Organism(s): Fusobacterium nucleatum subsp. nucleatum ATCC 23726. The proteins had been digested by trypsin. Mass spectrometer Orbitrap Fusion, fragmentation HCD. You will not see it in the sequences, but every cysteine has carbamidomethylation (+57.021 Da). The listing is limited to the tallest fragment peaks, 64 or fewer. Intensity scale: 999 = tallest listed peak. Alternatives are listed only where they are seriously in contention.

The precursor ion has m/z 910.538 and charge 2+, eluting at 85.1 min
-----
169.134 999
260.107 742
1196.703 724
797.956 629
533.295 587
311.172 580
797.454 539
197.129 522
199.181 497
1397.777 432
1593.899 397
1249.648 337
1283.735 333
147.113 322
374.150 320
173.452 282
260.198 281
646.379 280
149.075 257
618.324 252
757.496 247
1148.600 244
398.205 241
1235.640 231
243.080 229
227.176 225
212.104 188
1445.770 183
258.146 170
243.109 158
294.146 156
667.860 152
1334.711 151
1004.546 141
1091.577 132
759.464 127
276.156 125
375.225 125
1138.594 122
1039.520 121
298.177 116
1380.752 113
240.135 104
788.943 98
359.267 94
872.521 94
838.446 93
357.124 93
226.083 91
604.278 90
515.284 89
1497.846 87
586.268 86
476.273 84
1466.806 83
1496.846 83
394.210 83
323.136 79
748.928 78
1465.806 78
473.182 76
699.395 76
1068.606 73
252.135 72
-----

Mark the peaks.
147.113	y1
260.198	y2
359.267	y3
757.496	y6
872.521	y7
1196.703	y10
1283.735	y11
1397.777	y12
699.395	y12 2+
1496.846	y13
748.928	y13 2+
1593.899	y14
797.454	y14 2+
227.176	b2
1380.752	y12-NH3
788.943	y14-NH3 2+
199.181	a2
311.172	PVN internal
398.205	PVNS internal
797.956	y14 2+ 13C
1497.846	y13 13C

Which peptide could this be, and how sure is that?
{"IIPVNSPNIDRIEVLK": "almost certain"}

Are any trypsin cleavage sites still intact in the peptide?
1: after R11.

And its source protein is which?
Large ribosomal subunit protein bL19 (rplS, Q8RG80), residues 74 to 89.